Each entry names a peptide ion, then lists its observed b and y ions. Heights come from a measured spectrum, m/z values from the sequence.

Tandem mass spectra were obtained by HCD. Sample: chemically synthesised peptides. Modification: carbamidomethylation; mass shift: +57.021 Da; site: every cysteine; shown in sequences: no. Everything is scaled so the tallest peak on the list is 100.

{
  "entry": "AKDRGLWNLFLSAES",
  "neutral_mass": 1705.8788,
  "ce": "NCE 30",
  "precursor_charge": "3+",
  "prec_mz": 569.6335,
  "mz_array": [1201.6477, 1054.5792, 941.4952, 880.4411, 827.4523, 801.4254, 736.9041, 701.3855, 657.8695, 641.3729, 601.3275, 528.2889, 527.7933, 471.2512, 414.2298, 306.1296, 235.0925, 200.1394, 106.0499],
  "intensity_array": [14, 17, 15, 5, 13, 18, 28, 44, 59, 5, 88, 47, 70, 19, 6, 4, 16, 9, 100],
  "annotation": ["b10+", "b9+", "b8+", "y8+", "b7+", "b14++", "b13++", "b12++", "b11++", "b6+", "b10++", "b5+", "b9++", "b8++", "b7++", "y3+", "y2+", "b2+", "y1+"]
}

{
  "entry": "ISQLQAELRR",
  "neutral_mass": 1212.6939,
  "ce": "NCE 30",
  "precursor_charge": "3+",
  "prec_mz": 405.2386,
  "mz_array": [885.5265, 772.4424, 644.3839, 550.8122, 507.2962, 444.3041, 443.2669, 386.7249, 329.1819, 322.6956, 222.6557, 201.1234, 175.1190],
  "intensity_array": [2, 2, 2, 100, 21, 2, 15, 5, 2, 2, 1, 3, 8],
  "annotation": ["y7+", "y6+", "y5+", "y9++", "y8++", "y3+", "y7++", "y6++", "b3+", "y5++", "y3++", "b2+", "y1+"]
}

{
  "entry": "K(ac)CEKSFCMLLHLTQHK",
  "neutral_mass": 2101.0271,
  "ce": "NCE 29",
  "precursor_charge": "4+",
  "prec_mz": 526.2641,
  "mz_array": [1226.5366, 909.9386, 763.4210, 757.8840, 738.8434, 714.3679, 675.3130, 652.6478, 644.6478, 640.8337, 626.3621, 613.7720, 591.3043, 560.8184, 557.2299, 548.2900, 513.2780, 495.2982, 492.8981, 491.7097, 460.1860, 438.7561, 411.6944, 382.2141, 331.1435, 313.6847, 284.1717, 147.1128],
  "intensity_array": [7, 17, 34, 31, 10, 29, 18, 18, 100, 79, 53, 35, 30, 35, 20, 8, 47, 28, 37, 20, 10, 18, 7, 42, 22, 10, 8, 53],
  "annotation": ["b9+", "b14++", "y6+", "y12++", "b11++", "y11++", "b5+", "b15+++", "y15+++", "y10++", "y5+", "b9++", "y14+++", "y9++", "b8++", "y13+++", "y4+", "y8++", "b11+++", "b7++", "b3+", "y7++", "b6++", "y6++", "b2+", "y5++", "y2+", "y1+"]
}

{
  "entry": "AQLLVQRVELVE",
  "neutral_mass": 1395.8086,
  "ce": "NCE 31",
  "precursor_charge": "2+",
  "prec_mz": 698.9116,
  "mz_array": [1249.7627, 1197.7201, 1150.6942, 1084.6361, 1037.6102, 971.5520, 908.5676, 872.4836, 809.4992, 744.4250, 663.3930, 575.8508, 525.3395, 519.3087, 454.7874, 426.2711, 405.2532, 360.2129, 313.1870, 247.1288, 200.1030, 148.0604],
  "intensity_array": [7, 46, 49, 46, 55, 58, 10, 33, 9, 12, 17, 12, 8, 36, 5, 19, 6, 3, 66, 40, 100, 28],
  "annotation": ["b11+", "y10+", "b10+", "y9+", "b9+", "y8+", "b8+", "y7+", "b7+", "y6+", "y11++", "b10++", "b5+", "b9++", "b8++", "b4+", "b7++", "y3+", "b3+", "y2+", "b2+", "y1+"]
}

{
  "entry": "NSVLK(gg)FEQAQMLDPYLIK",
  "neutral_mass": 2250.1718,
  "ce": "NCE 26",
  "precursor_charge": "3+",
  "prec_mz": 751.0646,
  "mz_array": [1319.7028, 1191.6442, 1120.6071, 1060.5422, 1025.5557, 992.5485, 976.0215, 932.4836, 919.4795, 861.5081, 803.4410, 798.4105, 752.3848, 748.4240, 660.3550, 656.3726, 633.3970, 560.8072, 496.7779, 414.2347, 373.2809, 301.1506, 260.1969, 202.0822, 187.1441, 147.1128],
  "intensity_array": [7, 13, 17, 7, 12, 53, 36, 10, 40, 39, 8, 4, 100, 43, 4, 12, 56, 5, 3, 11, 4, 49, 9, 28, 3, 15],
  "annotation": ["y11+", "y10+", "y9+", "b8+", "y16++", "y8+", "y15++", "b7+", "y14++", "y7+", "b6+", "y13++", "b12++", "y6+", "y11++", "b5+", "y5+", "y9++", "y8++", "b4+", "y3+", "b3+", "y2+", "b2+", "y3++", "y1+"]
}

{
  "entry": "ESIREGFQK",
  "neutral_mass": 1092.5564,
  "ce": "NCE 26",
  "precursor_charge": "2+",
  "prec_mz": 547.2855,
  "mz_array": [947.4581, 819.3995, 764.4050, 615.3097, 608.3038, 486.2671, 482.7642, 479.2613, 474.2327, 275.1714, 240.1343, 147.1128],
  "intensity_array": [100, 65, 8, 9, 12, 8, 34, 15, 10, 15, 9, 58],
  "annotation": ["b8+", "b7+", "y6+", "b5+", "y5+", "b4+", "y8++", "y4+", "b8++", "y2+", "y4++", "y1+"]
}

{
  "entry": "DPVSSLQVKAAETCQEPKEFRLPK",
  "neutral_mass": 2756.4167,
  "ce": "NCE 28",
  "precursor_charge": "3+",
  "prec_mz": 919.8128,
  "mz_array": [1223.6416, 1180.1256, 1136.6095, 1080.0675, 1016.0382, 1014.6095, 966.5040, 902.4565, 872.4146, 866.9380, 831.4194, 826.4305, 766.8981, 727.3621, 660.4191, 507.8084, 399.1874, 312.1554, 244.1656, 213.0870, 147.1128],
  "intensity_array": [55, 36, 27, 45, 55, 55, 100, 73, 18, 18, 18, 18, 27, 27, 27, 64, 18, 36, 18, 27, 27],
  "annotation": ["y21++", "y20++", "y19++", "y18++", "y17++", "y8+", "y16++", "y15++", "b16++", "y14++", "y13++", "b8+", "y12++", "b7+", "y5+", "y8++", "b4+", "b3+", "y2+", "b2+", "y1+"]
}

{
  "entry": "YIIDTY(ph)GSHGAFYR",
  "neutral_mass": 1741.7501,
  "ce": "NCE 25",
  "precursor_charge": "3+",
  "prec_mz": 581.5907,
  "mz_array": [894.4217, 790.3507, 750.3682, 733.8087, 677.2666, 619.7532, 613.3093, 569.2293, 485.2507, 338.1823, 277.1547, 175.1190],
  "intensity_array": [3, 7, 3, 100, 43, 19, 6, 5, 2, 2, 19, 2],
  "annotation": ["y8+", "y13++", "y6+", "y12++", "y11++", "y10++", "y5+", "y9++", "y3+", "y2+", "b2+", "y1+"]
}

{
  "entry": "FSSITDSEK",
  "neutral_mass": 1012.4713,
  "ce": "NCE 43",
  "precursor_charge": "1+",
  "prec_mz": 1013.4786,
  "mz_array": [866.4102, 779.3781, 692.3461, 651.2985, 579.2620, 536.2715, 478.2144, 435.2238, 363.1874, 322.1397, 276.1554, 235.1077, 147.1128],
  "intensity_array": [9, 17, 15, 7, 95, 9, 67, 4, 100, 33, 20, 25, 41],
  "annotation": ["y8+", "y7+", "y6+", "b6+", "y5+", "b5+", "y4+", "b4+", "y3+", "b3+", "y2+", "b2+", "y1+"]
}

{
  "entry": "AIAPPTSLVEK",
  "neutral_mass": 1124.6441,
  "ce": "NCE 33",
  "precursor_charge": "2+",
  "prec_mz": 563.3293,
  "mz_array": [488.3079, 450.2711, 435.7502, 387.2238, 375.2238, 353.2183, 276.1554, 256.1656, 185.1284, 147.1128],
  "intensity_array": [7, 2, 87, 37, 13, 3, 13, 12, 100, 17],
  "annotation": ["y4+", "b5+", "y8++", "y7++", "y3+", "b4+", "y2+", "b3+", "b2+", "y1+"]
}

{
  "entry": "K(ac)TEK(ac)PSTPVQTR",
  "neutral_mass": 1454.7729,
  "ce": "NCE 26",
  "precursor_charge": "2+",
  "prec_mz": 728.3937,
  "mz_array": [1285.6747, 1184.6270, 1055.5844, 1052.5623, 885.4789, 856.4411, 788.4261, 755.3934, 701.3940, 600.3464, 592.8171, 571.3086, 528.2958, 443.2431, 404.2252, 401.2031, 276.1666, 272.1605, 175.1190],
  "intensity_array": [4, 14, 11, 1, 100, 4, 4, 1, 4, 19, 2, 28, 5, 2, 3, 10, 3, 13, 1],
  "annotation": ["y11+", "y10+", "y9+", "b9+", "y8+", "b7+", "y7+", "b6+", "y6+", "y5+", "y10++", "b4+", "y9++", "y8++", "y3+", "b3+", "y2+", "b2+", "y1+"]
}

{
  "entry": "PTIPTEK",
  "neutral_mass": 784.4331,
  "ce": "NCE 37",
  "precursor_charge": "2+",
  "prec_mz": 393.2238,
  "mz_array": [688.3876, 587.3399, 474.2558, 377.2031, 312.1918, 276.1554, 199.1077, 147.1128],
  "intensity_array": [5, 9, 100, 28, 6, 31, 55, 29],
  "annotation": ["y6+", "y5+", "y4+", "y3+", "b3+", "y2+", "b2+", "y1+"]
}